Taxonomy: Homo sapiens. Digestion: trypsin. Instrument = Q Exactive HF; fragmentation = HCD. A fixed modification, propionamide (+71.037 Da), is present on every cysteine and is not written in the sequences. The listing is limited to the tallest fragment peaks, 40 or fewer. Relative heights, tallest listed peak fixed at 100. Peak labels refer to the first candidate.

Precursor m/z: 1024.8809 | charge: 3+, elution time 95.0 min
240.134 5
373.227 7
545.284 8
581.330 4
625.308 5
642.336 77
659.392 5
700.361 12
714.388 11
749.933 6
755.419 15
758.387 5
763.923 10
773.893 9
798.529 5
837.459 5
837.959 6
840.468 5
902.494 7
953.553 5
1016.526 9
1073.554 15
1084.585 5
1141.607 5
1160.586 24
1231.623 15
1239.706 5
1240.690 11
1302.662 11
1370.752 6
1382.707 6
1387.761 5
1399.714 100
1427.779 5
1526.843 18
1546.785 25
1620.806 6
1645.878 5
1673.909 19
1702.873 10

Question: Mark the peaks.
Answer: 545.284 y4, 642.336 y5 +P, 755.419 y6 +L, 902.494 y7 +F, 1016.526 y8 +N, 1073.554 y9 +G, 1160.586 y10 +S, 1231.623 y11 +A, 1302.662 y12 +A, 1399.714 y13 +P, 700.361 y13^2, 1546.785 y14 +F, 773.893 y14^2, 1702.873 y16 +GV, 659.392 b6, 1239.706 b11, 1370.752 b12 +M, 1427.779 b13 +G, 714.388 b13^2, 1526.843 b14 +V, 763.923 b14^2, 1673.909 b15 +F, 837.459 b15^2, 625.308 y5-17, 240.134 internal PAA, 373.227 internal KPF, 581.330 internal PLEQL, 837.959 b15^2+i

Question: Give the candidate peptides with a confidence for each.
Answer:
  GTKPFKPLEQLMGVFPAASGNFLPPSWR (prob. 99%)

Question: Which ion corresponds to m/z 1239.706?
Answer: The ion at m/z 1239.706 is b11, corresponding to the first 11 residues (GTKPFKPLEQL), charge 1+.

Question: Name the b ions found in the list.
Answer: b6, b11, b12, b13, b14 and b15.